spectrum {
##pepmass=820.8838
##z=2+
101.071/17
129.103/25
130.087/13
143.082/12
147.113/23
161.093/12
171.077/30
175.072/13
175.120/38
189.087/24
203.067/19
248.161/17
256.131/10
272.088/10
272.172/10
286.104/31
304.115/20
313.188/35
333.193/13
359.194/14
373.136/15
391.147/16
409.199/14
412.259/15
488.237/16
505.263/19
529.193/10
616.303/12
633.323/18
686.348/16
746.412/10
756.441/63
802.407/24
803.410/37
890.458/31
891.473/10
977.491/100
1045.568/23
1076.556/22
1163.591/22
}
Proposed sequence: STDSSSVSGSLQQETK, very strong
Modifications: none
Calculated monoisotopic mass: 1639.7537 Da
Error: -0.4 ppm
Explained intensity: 60%
Cleavages seen: 12 of 15
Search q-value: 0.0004
From protein: Caspase activity and apoptosis inhibitor 1 (CAAP1, Q9H8G2)
Position in protein: 89-104
Observed mass: 1639.753 Da
Identified fragments: 147.113 y1 | 248.161 y2 | 505.263 y4 | 633.323 y5 | 746.412 y6 | 890.458 y8 | 977.491 y9 | 1076.556 y10 | 1163.591 y11 | 189.087 b2 | 304.115 b3 | 391.147 b4 | 129.103 y1-H2O | 130.087 y1-NH3 | 359.194 y3-H2O | 488.237 y4-NH3 | 171.077 b2-H2O | 286.104 b3-H2O | 373.136 b4-H2O | 161.093 a2 | 175.072 internal SS | 203.067 internal DS | 101.071 imm Q

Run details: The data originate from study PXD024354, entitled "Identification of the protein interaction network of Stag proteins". The sample material stems from Homo sapiens. The study maps chromatin-bound STAG1 (SA1) interaction partners in HCT116 cells with and without acute auxin-induced RAD21 (cohesin) degradation. SA1 immunoprecipitations from untreated, auxin-treated, control siRNA and SA1 siRNA cells, plus IgG mock pulldowns, were compared by label-free quantification in three biological replicates. Sample details: strain: HCT116 RAD21-mAID-mClover OsTIR1; material: chromatin-bound protein immunoprecipitate. Proteins were proteolysed with trypsin. The mass spectrometer was Q Exactive. Charge deconvolution was applied to those fragments whose charge was readable.